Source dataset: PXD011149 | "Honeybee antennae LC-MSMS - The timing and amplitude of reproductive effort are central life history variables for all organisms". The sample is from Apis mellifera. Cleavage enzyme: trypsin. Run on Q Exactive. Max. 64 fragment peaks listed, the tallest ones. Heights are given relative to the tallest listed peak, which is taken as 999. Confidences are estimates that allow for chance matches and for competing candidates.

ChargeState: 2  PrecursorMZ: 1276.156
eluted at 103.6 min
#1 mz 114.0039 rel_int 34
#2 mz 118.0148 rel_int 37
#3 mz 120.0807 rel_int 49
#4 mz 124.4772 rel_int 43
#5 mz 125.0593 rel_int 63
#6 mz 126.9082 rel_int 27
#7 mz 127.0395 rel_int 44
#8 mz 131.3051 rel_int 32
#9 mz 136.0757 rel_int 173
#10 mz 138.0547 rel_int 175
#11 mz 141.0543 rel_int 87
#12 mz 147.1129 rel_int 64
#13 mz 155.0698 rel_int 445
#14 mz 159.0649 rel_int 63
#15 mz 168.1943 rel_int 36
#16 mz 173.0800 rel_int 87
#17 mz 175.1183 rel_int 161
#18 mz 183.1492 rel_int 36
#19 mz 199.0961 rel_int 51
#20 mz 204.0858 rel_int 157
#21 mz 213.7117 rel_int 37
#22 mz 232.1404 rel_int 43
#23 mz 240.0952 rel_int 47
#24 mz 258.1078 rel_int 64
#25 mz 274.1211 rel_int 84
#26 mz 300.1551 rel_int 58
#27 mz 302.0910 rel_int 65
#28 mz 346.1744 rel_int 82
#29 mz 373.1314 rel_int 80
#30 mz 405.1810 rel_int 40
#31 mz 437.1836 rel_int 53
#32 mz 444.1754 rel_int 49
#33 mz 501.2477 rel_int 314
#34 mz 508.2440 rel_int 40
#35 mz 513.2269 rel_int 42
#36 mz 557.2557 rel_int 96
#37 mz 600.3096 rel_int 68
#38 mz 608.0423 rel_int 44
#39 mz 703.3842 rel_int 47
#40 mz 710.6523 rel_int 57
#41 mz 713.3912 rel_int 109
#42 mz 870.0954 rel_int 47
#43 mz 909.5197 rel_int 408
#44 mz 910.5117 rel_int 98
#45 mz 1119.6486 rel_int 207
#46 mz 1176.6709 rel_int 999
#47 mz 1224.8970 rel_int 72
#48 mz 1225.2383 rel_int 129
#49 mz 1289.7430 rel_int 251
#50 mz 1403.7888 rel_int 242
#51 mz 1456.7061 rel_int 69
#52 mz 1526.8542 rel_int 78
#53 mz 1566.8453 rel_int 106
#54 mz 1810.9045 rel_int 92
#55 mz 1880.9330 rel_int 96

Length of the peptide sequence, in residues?
22 residues in total.

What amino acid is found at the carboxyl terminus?
Arginine [R].

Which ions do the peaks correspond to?
175.1183 is y_1; 501.2477 is y_3; 600.3096 is y_4; 713.3912 is y_5; 909.5197 is y_7; 1119.6486 is y_9; 1176.6709 is y_10; 1289.7430 is y_11; 1403.7888 is y_12; 1566.8453 is y_13; 1810.9045 is y_15; 300.1551 is b_3; 557.2557 is b_5; 240.0952 is int(EQ-18); 258.1078 is int(EQ); 373.1314 is int(DEQ); 136.0757 is imm. Y

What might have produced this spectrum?
IADEQLADEYNLGPLPVLVYYR
Chance of being right: 0.99

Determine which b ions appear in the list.
b3 and b5.

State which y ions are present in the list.
y1, y3, y4, y5, y7, y9, y10, y11, y12, y13 and y15.

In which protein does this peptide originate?
Uncharacterized protein LOC413936 isoform X1 (LOC413936, A0A7M7L6D3), residues 255 to 276.

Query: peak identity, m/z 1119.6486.
m/z 1119.6486 = y_9; the last 9 residues (PLPVLVYYR), charge 1+.